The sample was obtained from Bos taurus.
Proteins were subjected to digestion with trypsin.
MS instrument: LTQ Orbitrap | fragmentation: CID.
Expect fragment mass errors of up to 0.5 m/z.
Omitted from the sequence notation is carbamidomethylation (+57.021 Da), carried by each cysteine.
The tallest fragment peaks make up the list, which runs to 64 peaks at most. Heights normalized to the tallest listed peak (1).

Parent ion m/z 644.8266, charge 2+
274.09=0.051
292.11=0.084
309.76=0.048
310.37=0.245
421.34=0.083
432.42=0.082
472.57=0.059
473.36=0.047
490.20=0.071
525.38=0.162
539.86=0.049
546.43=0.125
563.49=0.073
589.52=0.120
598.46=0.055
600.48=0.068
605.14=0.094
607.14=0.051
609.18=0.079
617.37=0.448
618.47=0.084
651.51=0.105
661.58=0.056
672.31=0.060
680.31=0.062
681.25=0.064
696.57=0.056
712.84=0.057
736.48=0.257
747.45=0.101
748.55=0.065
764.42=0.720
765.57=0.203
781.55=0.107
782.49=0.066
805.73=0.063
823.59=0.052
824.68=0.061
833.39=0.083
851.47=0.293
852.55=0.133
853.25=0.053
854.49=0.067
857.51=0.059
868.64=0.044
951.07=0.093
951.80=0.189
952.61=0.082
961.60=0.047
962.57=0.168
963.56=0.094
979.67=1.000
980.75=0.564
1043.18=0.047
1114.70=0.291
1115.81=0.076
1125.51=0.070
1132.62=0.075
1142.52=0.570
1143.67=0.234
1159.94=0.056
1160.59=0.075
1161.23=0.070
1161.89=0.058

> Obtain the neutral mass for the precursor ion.
The neutral mass is 1287.639 Da, from (m/z − 1.00728) × 2.

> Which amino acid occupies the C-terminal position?
Lysine, K.

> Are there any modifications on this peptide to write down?
None.

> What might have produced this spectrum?
RFQNAFSQYK (99%)

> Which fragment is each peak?
y2-H2O 292.11, y2 310.37, y3-NH3 421.34, b3 432.42, y4 525.38, b4 546.43, b5-NH3 600.48, b5 617.37, b5+i 618.47, y5 672.31, a6 736.48, b6-NH3 747.45, b6 764.42, b6+i 765.57, a7 823.59, b7-H2O 833.39, b7 851.47, b7+i 852.55, y7 857.51, b8-H2O 961.60, b8-NH3 962.57, b8-NH3+i 963.56, b8 979.67, b8+i 980.75, y9-H2O or a9 1114.70, b9-NH3 1125.51, y9 1132.62, b9 1142.52, b9+i 1143.67

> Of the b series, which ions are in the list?
b3, b4, b5, b6, b7, b8 and b9.

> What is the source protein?
Conglutinin (CGN1, P23805), residues 234 to 243.